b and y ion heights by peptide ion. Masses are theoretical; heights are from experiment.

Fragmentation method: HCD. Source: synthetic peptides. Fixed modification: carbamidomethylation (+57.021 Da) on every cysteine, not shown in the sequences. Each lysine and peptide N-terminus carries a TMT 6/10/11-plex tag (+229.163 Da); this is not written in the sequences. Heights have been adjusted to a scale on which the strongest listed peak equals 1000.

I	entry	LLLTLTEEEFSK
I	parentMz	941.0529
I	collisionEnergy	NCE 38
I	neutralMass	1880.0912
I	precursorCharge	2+
m/z (Th) & Abund & Annotation \\
343.25 & 1000 & b1 \\
376.28 & 340 & y1 \\
456.34 & 1000 & b2 \\
463.31 & 360 & y2 \\
569.42 & 720 & b3 \\
610.38 & 370 & y3 \\
670.47 & 560 & b4 \\
739.42 & 220 & y4 \\
783.55 & 220 & b5 \\
868.46 & 200 & y5 \\
884.60 & 150 & b6 \\
997.50 & 170 & y6 \\
1013.64 & 110 & b7 \\
1098.55 & 350 & y7 \\
1142.69 & 120 & b8 \\
1211.64 & 220 & y8 \\
1271.73 & 140 & b9 \\
1312.68 & 330 & y9 \\
1418.80 & 60 & b10 \\
1425.77 & 200 & y10 \\
1505.83 & 30 & b11 \\
1538.85 & 170 & y11 \\
$$$$

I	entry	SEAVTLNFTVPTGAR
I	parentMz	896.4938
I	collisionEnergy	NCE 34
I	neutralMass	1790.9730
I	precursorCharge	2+
m/z (Th) & Abund & Annotation \\
175.12 & 440 & y1 \\
246.16 & 60 & y2 \\
303.18 & 80 & y3 \\
317.20 & 330 & b1 \\
446.24 & 850 & b2 \\
501.28 & 710 & y5 \\
517.28 & 880 & b3 \\
600.35 & 240 & y6 \\
616.35 & 1000 & b4 \\
701.39 & 240 & y7 \\
717.40 & 600 & b5 \\
830.48 & 360 & b6 \\
848.46 & 220 & y8 \\
944.53 & 420 & b7 \\
962.51 & 450 & y9 \\
1075.59 & 310 & y10 \\
1091.59 & 220 & b8 \\
1176.64 & 760 & y11 \\
1192.64 & 290 & b9 \\
1275.71 & 310 & y12 \\
1291.71 & 250 & b10 \\
1346.74 & 480 & y13 \\
1475.79 & 190 & y14 \\
$$$$

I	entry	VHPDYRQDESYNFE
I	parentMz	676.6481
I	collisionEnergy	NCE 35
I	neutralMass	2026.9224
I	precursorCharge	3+
m/z (Th) & Abund & Annotation \\
148.06 & 370 & y1 \\
233.65 & 60 & b2^2 \\
295.13 & 480 & y2 \\
329.24 & 490 & b1 \\
339.69 & 90 & b4^2 \\
409.17 & 20 & y3 \\
466.30 & 660 & b2 \\
499.27 & 90 & b6^2 \\
620.82 & 410 & b8^2 \\
678.38 & 550 & b4 \\
685.34 & 340 & b9^2 \\
728.85 & 660 & b10^2 \\
810.39 & 380 & b11^2 \\
841.44 & 20 & b5 \\
867.41 & 1000 & b12^2 \\
940.94 & 30 & b13^2 \\
$$$$

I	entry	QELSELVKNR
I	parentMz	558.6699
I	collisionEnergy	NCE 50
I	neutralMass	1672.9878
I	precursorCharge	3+
m/z (Th) & Abund & Annotation \\
175.12 & 570 & y1 \\
289.16 & 110 & y2 \\
358.23 & 540 & b1 \\
429.79 & 30 & y5^2 \\
487.27 & 1000 & b2 \\
600.36 & 390 & b3 \\
646.42 & 40 & y3 \\
687.39 & 360 & b4 \\
745.49 & 40 & y4 \\
816.43 & 490 & b5 \\
858.57 & 70 & y5 \\
929.51 & 130 & b6 \\
987.61 & 40 & y6 \\
1074.65 & 80 & y7 \\
1187.73 & 40 & y8 \\
1316.77 & 30 & y9 \\
$$$$

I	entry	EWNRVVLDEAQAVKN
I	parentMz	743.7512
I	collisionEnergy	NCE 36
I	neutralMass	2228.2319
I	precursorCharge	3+
m/z (Th) & Abund & Annotation \\
133.06 & 118 & y1 \\
359.21 & 162 & b1 \\
408.22 & 191 & b4^2 \\
457.76 & 44 & b5^2 \\
490.32 & 368 & y2 \\
507.29 & 118 & b6^2 \\
545.29 & 88 & b2 \\
563.83 & 74 & b7^2 \\
589.39 & 206 & y3 \\
621.35 & 1000 & b8^2 \\
659.34 & 44 & b3 \\
660.42 & 265 & y4 \\
685.87 & 250 & b9^2 \\
707.91 & 59 & y11^2 \\
721.39 & 162 & b10^2 \\
785.41 & 279 & b11^2 \\
788.48 & 132 & y5 \\
815.44 & 44 & b4 \\
820.93 & 177 & b12^2 \\
859.52 & 118 & y6 \\
870.47 & 59 & b13^2 \\
988.56 & 132 & y7 \\
1103.59 & 44 & y8 \\
1241.68 & 29 & b8 \\
$$$$